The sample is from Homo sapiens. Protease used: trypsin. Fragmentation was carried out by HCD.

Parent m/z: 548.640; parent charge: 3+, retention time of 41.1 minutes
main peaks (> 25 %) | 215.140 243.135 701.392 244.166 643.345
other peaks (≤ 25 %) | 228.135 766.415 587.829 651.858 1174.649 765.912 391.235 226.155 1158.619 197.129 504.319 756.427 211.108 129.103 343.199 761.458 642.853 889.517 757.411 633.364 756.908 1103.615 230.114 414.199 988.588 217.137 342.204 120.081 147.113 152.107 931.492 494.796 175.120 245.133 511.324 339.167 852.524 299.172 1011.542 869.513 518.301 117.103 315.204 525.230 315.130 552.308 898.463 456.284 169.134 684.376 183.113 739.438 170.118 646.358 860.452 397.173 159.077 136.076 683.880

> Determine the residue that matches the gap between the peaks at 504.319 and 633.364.
The peaks are 129.045 apart, matching glutamate (E) with residue mass 129.043.

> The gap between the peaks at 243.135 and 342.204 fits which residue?
The difference is 99.069, which corresponds to valine (V), residue mass 99.068.

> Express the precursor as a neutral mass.
From (m/z − 1.00728) × 3 we get 1642.898 Da.

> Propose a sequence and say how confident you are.
LEVQADVQKEIFPK
Confidence: confident, 99%
Close rivals: none

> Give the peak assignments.
y1 (147.113), y2 (244.166), y3 (391.235), y4 (504.319), y5 (633.364), y6 (761.458), y7 (889.517), y8 (988.588), y8²⁺ (494.796), y9 (1103.615), y9²⁺ (552.308), y10 (1174.649), y10²⁺ (587.829), y11²⁺ (651.858), y12²⁺ (701.392), y13²⁺ (765.912), b2 (243.135), b3 (342.204), b9 (1011.542), y1-H2O (129.103), y2-H2O (226.155), y11-H2O²⁺ (642.853), y11-NH3²⁺ (643.345), y13-H2O²⁺ (756.908), a2 (215.140), int. VQ (228.135), int. VQA (299.172), int. QAD (315.130), int. VQAD (414.199), int. KEIF (518.301), immonium F (120.081), y13-H2O²⁺ isotope (757.411), y13²⁺ isotope (766.415)

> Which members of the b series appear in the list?
b2, b3 and b9.

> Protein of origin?
E3 ubiquitin-protein ligase RNF19B (RNF19B, Q6ZMZ0), residues 539 to 552.